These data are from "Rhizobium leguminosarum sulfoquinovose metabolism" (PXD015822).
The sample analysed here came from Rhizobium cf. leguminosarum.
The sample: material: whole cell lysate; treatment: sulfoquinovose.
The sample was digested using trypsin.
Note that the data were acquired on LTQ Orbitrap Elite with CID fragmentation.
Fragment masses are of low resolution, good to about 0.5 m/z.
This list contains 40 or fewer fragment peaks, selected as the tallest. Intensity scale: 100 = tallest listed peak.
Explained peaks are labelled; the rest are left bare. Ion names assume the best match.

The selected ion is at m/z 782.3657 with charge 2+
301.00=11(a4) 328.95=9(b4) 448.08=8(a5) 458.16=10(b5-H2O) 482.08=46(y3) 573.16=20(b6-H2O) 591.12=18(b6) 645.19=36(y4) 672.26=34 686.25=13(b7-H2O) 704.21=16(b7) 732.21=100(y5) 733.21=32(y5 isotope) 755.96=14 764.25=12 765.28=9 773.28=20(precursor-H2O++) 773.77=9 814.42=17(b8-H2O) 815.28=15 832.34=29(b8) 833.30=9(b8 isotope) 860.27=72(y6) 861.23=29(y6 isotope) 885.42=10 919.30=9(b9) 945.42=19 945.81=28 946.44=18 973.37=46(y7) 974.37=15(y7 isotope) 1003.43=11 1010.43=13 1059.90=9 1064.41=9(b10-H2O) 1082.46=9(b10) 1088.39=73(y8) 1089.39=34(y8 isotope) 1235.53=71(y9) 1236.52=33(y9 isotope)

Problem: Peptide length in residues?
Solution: A total of 13 residues.

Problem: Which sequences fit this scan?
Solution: TGGLFDLQSYC[+57.0215]FR 0.99

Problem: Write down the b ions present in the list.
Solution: b4, b6, b7, b8, b9 and b10.

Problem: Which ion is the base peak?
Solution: That peak, m/z 732.21, is y5: the last 5 residues (SYCFR), charge 1+.

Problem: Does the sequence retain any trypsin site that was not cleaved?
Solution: No missed sites.

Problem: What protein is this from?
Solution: Amino acid--[acyl-carrier-protein] ligase (A4A59_35395, A0A154IS27, Rhizobium leguminosarum), residues 137 to 149 (shared; other genes: 14).